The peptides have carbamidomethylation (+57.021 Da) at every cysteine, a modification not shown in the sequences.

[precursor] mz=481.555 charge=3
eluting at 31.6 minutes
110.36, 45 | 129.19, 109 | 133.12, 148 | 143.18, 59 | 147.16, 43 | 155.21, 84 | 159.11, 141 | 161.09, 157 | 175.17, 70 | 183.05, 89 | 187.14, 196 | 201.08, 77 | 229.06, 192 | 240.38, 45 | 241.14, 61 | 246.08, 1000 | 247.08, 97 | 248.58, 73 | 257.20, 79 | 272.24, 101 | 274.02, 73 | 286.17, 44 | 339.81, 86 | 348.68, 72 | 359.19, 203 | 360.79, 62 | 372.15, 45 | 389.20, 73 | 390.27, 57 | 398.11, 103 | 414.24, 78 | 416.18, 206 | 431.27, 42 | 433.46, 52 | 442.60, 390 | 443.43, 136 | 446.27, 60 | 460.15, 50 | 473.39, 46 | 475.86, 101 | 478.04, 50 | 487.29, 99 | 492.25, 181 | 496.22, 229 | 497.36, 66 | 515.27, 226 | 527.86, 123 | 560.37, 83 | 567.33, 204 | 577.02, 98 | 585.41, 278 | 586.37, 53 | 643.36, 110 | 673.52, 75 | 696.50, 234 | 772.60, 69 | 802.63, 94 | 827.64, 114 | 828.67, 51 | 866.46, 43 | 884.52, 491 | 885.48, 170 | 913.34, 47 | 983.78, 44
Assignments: a2 246.08, y8 884.52, y8^2+ 442.60, y11^2+ 585.41, y6 696.50, y4 496.22, y5 567.33, y3 359.19, y9^2+ 492.25, y8 M+1 885.48, a1 133.12, y10^2+ 527.86, y7 827.64, precursor-H2O^3+ 475.86, y2 272.24, y6-H2O^2+ 339.81, y7^2+ 414.24, b3 389.20, b2 274.02, y6^2+ 348.68, y1 175.17, y4 M+1 497.36, y7 M+1 828.67, b4 460.15, y8-H2O 866.46
Peptide call: CIDAVGMEAHSPR
Reliability: 99%
Runners-up: none
Calculated monoisotopic mass: 1441.6442 Da
Share of listed intensity explained: 57%
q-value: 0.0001

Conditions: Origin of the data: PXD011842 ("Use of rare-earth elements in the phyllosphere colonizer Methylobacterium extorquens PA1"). The sample was sourced from Methylorubrum extorquens PA1. Recorded for this sample: strain: PA1; material: bacterial cells. The proteins were cleaved with trypsin. Mass spectrometer Orbitrap Fusion, fragmentation HCD. Fragment m/z values are accurate only to about 0.5.